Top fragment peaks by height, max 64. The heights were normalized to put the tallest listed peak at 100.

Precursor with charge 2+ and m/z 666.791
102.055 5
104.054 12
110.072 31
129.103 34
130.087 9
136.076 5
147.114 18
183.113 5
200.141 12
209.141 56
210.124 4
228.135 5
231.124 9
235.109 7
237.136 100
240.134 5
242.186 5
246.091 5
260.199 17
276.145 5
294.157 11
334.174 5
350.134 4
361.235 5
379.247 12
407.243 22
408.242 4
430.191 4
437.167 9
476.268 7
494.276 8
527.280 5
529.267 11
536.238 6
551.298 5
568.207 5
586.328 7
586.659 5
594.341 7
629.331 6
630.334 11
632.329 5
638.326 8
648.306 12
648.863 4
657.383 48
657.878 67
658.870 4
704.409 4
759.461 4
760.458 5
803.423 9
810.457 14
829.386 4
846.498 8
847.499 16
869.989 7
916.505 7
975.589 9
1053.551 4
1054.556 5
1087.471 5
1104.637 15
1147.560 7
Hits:
1. MNEEM[Oxidation]MQLYK [about even]
2. MNEEMM[Oxidation]QLYK [about even]
Matched peaks, assuming the first: [(129.103, "y1-H2O"), (147.114, "y1"), (104.054, "immonium M"), (130.087, "y1-NH3"), (102.055, "immonium E"), (246.091, "b2"), (1087.471, "y8"), (136.076, "immonium Y"), (829.386, "y6")]

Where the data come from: Protein digestion was performed with trypsin. Spectra were acquired by HCD fragmentation; the instrument was Orbitrap Exploris 480.